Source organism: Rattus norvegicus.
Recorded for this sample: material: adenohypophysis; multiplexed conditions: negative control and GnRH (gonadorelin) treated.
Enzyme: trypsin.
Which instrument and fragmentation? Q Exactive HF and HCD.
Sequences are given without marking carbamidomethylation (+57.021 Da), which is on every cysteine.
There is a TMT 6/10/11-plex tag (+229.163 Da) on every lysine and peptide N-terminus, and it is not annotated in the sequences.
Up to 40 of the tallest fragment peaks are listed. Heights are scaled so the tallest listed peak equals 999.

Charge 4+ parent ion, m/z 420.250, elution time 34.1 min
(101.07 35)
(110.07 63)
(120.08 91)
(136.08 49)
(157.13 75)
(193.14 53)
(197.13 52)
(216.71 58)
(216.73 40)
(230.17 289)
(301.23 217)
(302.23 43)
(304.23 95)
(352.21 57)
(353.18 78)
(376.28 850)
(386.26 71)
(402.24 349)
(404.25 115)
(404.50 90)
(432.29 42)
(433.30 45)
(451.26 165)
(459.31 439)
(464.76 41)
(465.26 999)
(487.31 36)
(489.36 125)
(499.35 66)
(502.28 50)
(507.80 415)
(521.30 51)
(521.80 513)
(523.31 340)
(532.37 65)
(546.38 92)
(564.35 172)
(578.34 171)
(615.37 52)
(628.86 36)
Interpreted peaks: 465.26 b(6)++ | 376.28 y(1) | 521.80 b(7)++ | 459.31 y(2)-CH4SO | 523.31 y(2) | 230.17 whole tag | 578.34 b(8)++ | 404.25 parent-CH4SO++++ | 404.50 parent-CH4SO++++ isotope | 352.21 b(4)++
Sequences that fit:
* SVMRPELIM[Oxidation]K | 98%
Modified residues: oxidation on M9 | Bond coverage: 5 of 9 | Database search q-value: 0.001 | From protein: V-type proton ATPase 16 kDa proteolipid subunit c (Atp6v0c, P63081) | Protein positions: 45-54 | Precursor neutral mass: 1676.971 Da | Specificity: one end was not made by the enzyme